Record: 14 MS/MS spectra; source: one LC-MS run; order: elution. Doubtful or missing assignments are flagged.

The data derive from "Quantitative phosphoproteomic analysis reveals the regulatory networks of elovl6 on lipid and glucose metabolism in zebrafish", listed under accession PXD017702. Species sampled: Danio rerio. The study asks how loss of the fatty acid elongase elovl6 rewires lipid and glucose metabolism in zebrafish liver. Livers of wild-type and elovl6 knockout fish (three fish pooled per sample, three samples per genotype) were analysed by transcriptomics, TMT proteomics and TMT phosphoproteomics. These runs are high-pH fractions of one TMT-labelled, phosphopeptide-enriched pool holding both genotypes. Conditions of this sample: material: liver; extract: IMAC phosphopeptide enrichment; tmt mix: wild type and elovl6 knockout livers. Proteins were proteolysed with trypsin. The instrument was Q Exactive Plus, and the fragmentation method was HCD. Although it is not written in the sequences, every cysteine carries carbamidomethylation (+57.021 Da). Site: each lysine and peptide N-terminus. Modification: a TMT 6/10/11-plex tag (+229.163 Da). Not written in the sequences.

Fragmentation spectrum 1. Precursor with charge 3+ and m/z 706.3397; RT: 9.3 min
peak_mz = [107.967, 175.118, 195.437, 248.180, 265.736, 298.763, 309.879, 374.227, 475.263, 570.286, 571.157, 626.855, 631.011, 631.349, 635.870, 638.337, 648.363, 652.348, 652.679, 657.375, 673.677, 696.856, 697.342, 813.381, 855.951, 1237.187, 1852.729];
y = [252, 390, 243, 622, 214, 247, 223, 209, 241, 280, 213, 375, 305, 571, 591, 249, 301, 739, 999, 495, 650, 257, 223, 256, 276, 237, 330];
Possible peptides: unidentified

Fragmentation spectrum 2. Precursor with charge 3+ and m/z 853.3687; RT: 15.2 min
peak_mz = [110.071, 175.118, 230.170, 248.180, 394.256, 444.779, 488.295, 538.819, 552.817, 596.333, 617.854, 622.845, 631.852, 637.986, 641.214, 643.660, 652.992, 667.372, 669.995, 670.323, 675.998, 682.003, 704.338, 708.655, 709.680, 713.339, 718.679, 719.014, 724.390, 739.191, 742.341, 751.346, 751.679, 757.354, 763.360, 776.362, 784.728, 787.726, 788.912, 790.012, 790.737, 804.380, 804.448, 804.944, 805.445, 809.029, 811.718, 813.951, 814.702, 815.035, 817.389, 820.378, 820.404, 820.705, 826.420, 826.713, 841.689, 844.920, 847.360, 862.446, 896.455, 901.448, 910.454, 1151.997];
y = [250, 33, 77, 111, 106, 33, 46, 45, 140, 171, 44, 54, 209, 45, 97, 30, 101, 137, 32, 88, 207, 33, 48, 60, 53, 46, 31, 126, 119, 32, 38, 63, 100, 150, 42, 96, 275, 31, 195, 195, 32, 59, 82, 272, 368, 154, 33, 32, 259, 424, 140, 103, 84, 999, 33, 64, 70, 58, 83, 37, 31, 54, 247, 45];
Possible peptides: unidentified

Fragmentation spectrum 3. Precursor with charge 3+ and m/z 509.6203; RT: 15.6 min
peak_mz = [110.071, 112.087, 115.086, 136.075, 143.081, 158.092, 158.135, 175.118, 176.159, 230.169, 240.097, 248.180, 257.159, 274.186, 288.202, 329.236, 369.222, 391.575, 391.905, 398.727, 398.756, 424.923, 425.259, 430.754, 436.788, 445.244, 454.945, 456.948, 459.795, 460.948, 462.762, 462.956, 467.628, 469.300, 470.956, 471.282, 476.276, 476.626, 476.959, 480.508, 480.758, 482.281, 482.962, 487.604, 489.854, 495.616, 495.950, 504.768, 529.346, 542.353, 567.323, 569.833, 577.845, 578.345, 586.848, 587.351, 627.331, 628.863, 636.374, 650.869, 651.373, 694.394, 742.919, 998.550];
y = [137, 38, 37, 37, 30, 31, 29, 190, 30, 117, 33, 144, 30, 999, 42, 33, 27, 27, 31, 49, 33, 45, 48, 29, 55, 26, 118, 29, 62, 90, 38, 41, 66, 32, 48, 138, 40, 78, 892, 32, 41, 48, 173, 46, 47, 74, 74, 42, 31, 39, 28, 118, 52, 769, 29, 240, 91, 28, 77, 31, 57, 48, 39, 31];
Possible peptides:
- RKES[Phospho]VDVR (60%)
Peaks accounted for:
112.087,immonium R-NH3
158.092,y1-NH3
175.118,y1
230.169,cleaved tag
257.159,y2-NH3
274.186,y2
436.788,b3²⁺
476.959,precursor-H3PO4³⁺
578.345,b6-H3PO4²⁺
627.331,b6²⁺

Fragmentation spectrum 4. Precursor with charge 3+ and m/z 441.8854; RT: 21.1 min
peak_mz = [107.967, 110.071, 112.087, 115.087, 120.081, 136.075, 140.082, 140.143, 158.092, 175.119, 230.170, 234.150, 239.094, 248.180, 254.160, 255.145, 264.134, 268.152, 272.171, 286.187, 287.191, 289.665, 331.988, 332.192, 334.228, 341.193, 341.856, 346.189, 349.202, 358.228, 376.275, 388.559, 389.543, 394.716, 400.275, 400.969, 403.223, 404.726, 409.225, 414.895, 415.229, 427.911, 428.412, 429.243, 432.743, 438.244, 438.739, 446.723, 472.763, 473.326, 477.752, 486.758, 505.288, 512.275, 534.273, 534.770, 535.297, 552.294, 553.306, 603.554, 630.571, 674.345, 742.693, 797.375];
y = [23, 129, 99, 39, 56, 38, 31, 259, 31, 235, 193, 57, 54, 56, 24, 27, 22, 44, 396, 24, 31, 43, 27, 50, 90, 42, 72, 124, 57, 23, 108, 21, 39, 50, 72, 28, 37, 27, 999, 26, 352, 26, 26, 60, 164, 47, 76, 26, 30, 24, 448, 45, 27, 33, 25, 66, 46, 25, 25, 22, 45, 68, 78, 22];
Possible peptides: no confident match

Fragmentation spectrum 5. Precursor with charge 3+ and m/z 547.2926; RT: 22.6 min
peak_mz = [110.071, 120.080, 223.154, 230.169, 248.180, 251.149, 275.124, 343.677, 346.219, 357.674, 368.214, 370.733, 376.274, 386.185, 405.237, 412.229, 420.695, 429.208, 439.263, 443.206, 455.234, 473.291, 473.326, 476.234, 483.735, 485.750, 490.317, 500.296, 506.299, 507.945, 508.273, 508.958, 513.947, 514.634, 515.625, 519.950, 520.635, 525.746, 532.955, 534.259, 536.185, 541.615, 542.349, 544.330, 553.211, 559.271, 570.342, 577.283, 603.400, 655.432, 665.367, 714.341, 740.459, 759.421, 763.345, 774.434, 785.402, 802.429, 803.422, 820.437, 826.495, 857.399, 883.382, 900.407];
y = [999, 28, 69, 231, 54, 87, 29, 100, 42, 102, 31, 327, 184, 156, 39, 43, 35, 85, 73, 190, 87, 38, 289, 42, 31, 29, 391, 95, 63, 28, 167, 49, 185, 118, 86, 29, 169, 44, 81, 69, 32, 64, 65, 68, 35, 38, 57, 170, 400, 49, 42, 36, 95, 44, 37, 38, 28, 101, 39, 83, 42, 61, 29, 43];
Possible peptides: unassigned

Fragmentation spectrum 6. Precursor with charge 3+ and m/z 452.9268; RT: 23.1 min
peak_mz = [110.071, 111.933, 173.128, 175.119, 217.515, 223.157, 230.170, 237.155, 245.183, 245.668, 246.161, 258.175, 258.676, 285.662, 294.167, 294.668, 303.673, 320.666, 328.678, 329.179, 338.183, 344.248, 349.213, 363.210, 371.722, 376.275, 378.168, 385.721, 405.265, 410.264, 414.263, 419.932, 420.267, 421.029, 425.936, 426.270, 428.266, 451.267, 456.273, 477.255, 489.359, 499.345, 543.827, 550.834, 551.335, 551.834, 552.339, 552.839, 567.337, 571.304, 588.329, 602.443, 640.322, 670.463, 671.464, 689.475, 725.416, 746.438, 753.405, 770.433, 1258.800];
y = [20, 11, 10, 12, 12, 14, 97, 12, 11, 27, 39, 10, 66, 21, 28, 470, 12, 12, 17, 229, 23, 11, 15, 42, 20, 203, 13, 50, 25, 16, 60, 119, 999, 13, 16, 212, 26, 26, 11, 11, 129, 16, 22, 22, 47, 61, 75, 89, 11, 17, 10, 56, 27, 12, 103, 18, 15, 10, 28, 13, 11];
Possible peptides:
- RSDS[Phospho]LIK (70%)
Peaks accounted for:
230.170,cleaved tag
237.155,b2²⁺
245.183,y2²⁺
285.662,b3-H2O²⁺
294.668,b3²⁺
329.179,b4-H3PO4²⁺
376.275,y1
378.168,b4²⁺
385.721,b5-H3PO4²⁺
420.267,precursor-H3PO4³⁺
456.273,b2-NH3
489.359,y2
571.304,b3-NH3
588.329,b3
602.443,y3
671.464,y4-H3PO4
770.433,b5-H3PO4

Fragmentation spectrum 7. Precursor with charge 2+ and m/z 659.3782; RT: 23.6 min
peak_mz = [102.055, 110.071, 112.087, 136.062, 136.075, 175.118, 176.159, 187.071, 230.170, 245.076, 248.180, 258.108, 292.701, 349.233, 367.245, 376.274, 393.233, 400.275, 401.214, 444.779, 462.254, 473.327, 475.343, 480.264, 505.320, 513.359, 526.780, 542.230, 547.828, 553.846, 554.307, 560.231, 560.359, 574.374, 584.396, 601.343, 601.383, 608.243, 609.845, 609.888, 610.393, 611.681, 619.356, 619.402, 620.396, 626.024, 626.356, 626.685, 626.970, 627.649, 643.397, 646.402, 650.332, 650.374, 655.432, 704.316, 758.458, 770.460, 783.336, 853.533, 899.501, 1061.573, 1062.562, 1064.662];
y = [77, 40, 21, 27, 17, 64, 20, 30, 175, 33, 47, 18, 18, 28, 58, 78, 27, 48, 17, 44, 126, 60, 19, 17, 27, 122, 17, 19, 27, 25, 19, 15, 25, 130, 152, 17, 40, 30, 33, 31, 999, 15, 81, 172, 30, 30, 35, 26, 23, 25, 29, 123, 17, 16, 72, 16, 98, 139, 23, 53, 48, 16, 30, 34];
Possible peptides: unknown

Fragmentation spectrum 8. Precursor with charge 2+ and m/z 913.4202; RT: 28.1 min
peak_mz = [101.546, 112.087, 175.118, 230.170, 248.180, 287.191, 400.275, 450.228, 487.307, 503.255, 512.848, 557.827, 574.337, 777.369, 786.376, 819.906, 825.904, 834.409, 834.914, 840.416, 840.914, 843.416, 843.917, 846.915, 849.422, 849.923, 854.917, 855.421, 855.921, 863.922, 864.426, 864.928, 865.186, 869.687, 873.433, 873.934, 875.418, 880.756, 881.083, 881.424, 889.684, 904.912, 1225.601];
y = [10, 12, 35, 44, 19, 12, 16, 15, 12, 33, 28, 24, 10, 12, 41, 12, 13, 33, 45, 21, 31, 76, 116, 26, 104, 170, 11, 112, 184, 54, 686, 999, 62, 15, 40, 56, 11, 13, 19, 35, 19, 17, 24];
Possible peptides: unknown

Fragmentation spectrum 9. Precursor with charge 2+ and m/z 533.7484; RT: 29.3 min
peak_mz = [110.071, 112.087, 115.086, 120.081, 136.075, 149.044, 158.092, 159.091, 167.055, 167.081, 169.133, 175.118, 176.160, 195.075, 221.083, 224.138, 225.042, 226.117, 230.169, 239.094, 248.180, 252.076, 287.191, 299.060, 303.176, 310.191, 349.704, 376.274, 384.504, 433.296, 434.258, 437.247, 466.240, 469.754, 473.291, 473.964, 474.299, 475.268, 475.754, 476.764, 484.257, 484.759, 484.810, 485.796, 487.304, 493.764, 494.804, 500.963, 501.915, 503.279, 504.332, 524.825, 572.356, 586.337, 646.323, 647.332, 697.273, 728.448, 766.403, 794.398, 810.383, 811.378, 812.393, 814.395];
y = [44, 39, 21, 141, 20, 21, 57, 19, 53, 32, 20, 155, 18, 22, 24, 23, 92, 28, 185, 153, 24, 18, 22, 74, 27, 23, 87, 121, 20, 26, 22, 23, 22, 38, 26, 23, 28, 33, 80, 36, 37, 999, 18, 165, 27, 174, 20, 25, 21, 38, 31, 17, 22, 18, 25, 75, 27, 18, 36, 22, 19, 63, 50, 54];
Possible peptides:
- GFS[Phospho]SGFR (70%)
Peaks accounted for:
112.087,immonium R-NH3
120.081,immonium F
158.092,y1-NH3
175.118,y1
230.169,cleaved tag
287.191,b1
434.258,b2
466.240,y4
484.759,precursor-H3PO4²⁺
503.279,b3-H3PO4
647.332,b5-H3PO4
794.398,b6-H3PO4

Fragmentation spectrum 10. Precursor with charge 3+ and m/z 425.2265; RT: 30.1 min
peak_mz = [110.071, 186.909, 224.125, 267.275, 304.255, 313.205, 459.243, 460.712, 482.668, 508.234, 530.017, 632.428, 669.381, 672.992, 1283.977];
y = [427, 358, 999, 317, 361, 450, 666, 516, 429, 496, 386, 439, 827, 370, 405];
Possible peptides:
- T[Phospho]PPPLHFR (35%)
Peaks accounted for:
110.071,immonium H
459.243,y3
508.234,b2
669.381,y5

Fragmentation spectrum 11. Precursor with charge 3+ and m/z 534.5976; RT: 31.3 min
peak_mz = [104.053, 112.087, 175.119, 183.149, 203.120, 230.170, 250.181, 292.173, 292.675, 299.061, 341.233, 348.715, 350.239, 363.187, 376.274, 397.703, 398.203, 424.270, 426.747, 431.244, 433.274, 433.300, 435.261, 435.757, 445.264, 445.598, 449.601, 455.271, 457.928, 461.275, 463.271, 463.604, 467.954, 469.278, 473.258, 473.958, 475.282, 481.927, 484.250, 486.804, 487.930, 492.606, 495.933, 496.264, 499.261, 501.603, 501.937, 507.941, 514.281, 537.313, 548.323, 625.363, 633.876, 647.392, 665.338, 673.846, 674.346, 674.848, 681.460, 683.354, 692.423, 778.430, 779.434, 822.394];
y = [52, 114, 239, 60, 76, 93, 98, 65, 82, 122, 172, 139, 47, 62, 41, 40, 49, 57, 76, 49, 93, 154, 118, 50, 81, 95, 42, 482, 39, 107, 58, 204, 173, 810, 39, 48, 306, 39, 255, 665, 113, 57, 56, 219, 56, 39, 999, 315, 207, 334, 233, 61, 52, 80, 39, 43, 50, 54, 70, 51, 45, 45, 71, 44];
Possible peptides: no peptide assigned

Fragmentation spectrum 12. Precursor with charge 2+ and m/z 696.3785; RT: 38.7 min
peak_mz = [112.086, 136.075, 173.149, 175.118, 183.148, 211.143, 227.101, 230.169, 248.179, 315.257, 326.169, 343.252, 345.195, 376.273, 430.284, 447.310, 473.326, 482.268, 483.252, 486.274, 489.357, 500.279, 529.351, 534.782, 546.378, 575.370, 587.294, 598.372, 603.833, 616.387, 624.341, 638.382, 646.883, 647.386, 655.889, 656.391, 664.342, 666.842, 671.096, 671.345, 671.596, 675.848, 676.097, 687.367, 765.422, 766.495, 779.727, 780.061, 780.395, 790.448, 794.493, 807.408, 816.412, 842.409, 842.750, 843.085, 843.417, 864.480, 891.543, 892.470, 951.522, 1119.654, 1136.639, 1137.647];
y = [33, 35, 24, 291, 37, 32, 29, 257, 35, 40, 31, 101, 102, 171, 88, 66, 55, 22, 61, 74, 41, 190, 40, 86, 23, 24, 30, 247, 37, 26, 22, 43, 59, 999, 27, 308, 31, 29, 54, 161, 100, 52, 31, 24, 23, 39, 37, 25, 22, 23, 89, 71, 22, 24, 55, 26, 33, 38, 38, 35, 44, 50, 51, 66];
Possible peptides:
- LSVS[Phospho]PVPIDR (95%)
Calculated mass: 1390.7424 Da; Intensity explained: 55%; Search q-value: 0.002; Organism: Danio rerio
Peaks accounted for:
112.086,immonium R-NH3
175.118,y1
183.148,int PI-CO
211.143,int PI
230.169,cleaved tag
315.257,a1
326.169,int PID
343.252,b1
430.284,b2
482.268,y4-H2O
483.252,y4-NH3
500.279,y4
529.351,b3
598.372,b4-H3PO4
647.386,precursor-H3PO4²⁺
687.367,precursor-H2O²⁺
765.422,y7-H3PO4
794.493,b6-H3PO4
864.480,a6
891.543,b7-H3PO4
892.470,b6
951.522,y9-H3PO4
1119.654,b9-H3PO4

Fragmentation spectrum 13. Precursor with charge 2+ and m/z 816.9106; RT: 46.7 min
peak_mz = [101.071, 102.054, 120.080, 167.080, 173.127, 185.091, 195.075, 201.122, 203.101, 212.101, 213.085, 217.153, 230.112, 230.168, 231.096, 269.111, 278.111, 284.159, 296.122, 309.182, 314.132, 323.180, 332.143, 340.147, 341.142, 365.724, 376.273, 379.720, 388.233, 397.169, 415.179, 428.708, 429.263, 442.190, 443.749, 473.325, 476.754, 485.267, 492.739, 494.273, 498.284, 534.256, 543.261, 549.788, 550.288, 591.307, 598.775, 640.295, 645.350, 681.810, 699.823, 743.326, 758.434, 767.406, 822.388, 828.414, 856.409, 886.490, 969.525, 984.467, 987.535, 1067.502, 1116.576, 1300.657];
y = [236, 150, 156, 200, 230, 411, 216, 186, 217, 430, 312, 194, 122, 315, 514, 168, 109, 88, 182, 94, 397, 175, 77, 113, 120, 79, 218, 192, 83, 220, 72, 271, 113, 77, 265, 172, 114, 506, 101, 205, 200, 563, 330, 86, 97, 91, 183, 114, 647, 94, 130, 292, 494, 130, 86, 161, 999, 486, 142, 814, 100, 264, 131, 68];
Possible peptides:
- AQS[Phospho]FLQTETTVV (99%)
Calculated mass: 1631.8011 Da; Intensity explained: 42%; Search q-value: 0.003; Organism: Danio rerio
Peaks accounted for:
101.071,immonium Q
102.054,immonium E
120.080,immonium F
217.153,y2
230.168,cleaved tag
314.132,int TET-H2O
332.143,int TET
429.263,b2
498.284,b3-H3PO4
645.350,b4-H3PO4
743.326,b4
758.434,b5-H3PO4
828.414,a5
856.409,b5
886.490,b6-H3PO4
984.467,b6
987.535,b7-H3PO4
1067.502,b7-H2O
1116.576,b8-H3PO4

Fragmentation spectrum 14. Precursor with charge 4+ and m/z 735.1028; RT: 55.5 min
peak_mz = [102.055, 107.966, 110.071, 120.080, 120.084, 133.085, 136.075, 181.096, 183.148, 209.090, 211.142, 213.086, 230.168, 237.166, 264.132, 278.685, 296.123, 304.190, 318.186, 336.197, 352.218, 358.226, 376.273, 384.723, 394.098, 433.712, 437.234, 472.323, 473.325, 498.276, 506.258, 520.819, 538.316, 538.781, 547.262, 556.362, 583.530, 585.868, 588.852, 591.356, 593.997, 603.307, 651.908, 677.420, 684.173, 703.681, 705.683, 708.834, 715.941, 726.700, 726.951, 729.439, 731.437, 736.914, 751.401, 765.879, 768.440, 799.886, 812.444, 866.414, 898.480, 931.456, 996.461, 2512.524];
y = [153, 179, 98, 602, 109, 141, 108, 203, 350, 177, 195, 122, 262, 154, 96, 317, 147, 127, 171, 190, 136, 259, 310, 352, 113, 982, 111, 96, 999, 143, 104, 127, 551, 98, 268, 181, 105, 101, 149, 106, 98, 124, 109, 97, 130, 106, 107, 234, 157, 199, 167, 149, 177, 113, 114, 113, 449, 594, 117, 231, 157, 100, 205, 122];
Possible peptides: unassigned